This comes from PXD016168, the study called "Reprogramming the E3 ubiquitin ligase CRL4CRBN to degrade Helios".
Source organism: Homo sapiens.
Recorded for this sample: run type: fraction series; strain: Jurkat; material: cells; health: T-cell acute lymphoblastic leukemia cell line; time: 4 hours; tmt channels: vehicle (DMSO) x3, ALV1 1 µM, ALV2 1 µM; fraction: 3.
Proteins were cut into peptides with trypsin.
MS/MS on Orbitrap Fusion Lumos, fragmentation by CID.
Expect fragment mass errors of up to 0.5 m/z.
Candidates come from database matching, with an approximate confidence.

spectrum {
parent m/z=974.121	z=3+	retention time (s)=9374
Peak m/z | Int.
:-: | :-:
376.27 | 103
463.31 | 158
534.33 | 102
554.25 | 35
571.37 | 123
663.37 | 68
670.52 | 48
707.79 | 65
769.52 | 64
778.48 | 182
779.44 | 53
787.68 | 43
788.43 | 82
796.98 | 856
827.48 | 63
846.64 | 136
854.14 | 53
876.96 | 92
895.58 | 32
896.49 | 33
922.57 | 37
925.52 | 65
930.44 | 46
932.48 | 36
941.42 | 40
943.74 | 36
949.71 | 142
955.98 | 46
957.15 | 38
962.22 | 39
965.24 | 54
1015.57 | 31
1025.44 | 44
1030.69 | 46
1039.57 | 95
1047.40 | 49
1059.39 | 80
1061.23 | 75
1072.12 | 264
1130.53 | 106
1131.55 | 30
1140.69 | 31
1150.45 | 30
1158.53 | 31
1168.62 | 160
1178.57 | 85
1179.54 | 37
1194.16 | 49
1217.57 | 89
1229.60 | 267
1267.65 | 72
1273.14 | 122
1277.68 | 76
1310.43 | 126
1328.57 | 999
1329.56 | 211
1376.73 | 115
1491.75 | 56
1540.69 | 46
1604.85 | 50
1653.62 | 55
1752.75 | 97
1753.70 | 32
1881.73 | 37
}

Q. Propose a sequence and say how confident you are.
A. APLATGEDDDDEVPDLVENFDEASK(+229.16)
Match confidence: almost certain

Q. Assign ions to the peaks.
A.
376.27: y1
463.31: y2
534.33: y3
663.37: y4
778.48: y5
779.44: y5 13C
796.98: y12++
827.48: b16++
846.64: y13++
876.96: b17++
925.52: y6
932.48: b18-H2O++
941.42: b18++
1039.57: y7
1072.12: b20++
1168.62: y8
1194.16: b22++
1229.60: b23++ or b12
1267.65: y9
1273.14: b24++
1328.57: b13
1329.56: b13 13C
1376.73: y23++
1540.69: b15
1653.62: b16
1752.75: b17
1753.70: b17 13C
1881.73: b18

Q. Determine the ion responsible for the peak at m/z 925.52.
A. m/z 925.52 is assigned as y6, that is, the last 6 residues (FDEASK), charge 1+.

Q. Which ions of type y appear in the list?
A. y1, y2, y3, y4, y5, y6, y7, y8, y9, y12, y13 and y23.

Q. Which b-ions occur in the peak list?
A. b13, b15, b16, b17, b18, b20, b22 and b24.